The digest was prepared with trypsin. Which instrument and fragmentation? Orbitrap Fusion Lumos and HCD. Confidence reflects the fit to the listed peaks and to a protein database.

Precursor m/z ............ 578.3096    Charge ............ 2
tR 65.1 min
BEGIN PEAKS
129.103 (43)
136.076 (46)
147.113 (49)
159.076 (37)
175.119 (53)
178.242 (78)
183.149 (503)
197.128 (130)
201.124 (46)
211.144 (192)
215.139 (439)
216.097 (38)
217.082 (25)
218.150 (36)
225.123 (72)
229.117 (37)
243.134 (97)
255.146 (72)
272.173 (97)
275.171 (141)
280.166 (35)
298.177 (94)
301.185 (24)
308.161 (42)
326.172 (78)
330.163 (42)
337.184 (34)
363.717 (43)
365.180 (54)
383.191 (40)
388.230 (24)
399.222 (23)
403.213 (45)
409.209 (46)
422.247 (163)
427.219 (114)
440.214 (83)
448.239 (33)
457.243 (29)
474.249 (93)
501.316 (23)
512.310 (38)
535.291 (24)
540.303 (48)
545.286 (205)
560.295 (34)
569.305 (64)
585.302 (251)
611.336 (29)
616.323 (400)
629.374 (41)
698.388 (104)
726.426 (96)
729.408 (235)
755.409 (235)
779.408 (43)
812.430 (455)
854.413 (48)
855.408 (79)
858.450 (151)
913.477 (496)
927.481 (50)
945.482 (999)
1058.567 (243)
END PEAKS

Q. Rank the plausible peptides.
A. ELTGGLYFGAK (confidence 0.90)

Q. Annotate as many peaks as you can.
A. y9 = 913.477, y8 = 812.430, a2 = 215.139, y5 = 585.302, y7 = 755.409, y3 = 275.171, y6 = 698.388, b2 = 243.134, b5-H2O = 440.214, b3-H2O = 326.172, b2-H2O = 225.123, p-H2O(2+) = 569.305, y1 = 147.113, immonium Y = 136.076, y2-NH3 = 201.124, y1-H2O = 129.103, b4-H2O = 383.191, int TGG = 216.097, y2 = 218.150, y9-H2O(2+) = 448.239, y9(2+) = 457.243
Apparently also in the isolation window: PLSELAAAMPR/2 at m/z 578.31, with y1 = 175.119, b2 = 211.144, y2 = 272.173, b3 = 298.177, y3 = 403.213, b4 = 427.219, y4 = 474.249, b5 = 540.303, y5 = 545.286, b6 = 611.336, y6 = 616.323, y7 = 729.408, y8 = 858.450, y9 = 945.482, y10 = 1058.567